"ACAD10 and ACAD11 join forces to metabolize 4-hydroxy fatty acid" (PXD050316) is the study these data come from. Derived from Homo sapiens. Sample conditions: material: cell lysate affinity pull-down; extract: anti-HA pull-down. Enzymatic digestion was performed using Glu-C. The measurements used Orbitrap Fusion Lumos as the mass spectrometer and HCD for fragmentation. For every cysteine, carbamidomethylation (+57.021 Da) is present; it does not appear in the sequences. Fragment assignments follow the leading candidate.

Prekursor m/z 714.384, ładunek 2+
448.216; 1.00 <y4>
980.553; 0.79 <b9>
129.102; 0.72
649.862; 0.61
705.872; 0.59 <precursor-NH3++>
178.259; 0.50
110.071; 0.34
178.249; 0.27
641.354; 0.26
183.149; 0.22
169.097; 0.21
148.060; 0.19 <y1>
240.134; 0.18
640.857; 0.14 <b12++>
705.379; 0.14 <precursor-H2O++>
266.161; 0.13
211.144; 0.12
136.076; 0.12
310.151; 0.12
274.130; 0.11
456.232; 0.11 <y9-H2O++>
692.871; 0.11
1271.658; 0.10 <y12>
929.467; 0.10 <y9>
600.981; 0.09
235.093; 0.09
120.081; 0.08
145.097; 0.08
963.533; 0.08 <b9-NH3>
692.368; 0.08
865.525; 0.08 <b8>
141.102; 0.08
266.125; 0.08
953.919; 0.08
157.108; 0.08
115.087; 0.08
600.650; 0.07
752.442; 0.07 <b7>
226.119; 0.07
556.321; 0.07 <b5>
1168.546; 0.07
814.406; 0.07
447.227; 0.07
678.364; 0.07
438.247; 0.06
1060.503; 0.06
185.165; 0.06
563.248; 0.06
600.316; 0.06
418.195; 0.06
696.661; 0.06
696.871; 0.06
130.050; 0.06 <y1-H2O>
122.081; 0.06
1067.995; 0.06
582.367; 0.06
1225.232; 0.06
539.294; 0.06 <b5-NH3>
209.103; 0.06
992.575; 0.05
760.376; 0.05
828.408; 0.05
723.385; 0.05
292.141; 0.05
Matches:
  RQTLGPVLDSGRE (confidence 99%)
Modified residues: none; Bonds covered: 7 of 12; Precursor neutral mass: 1426.753 Da; Stretches of unproven order: Q2-L4, P6-V7, S10-R12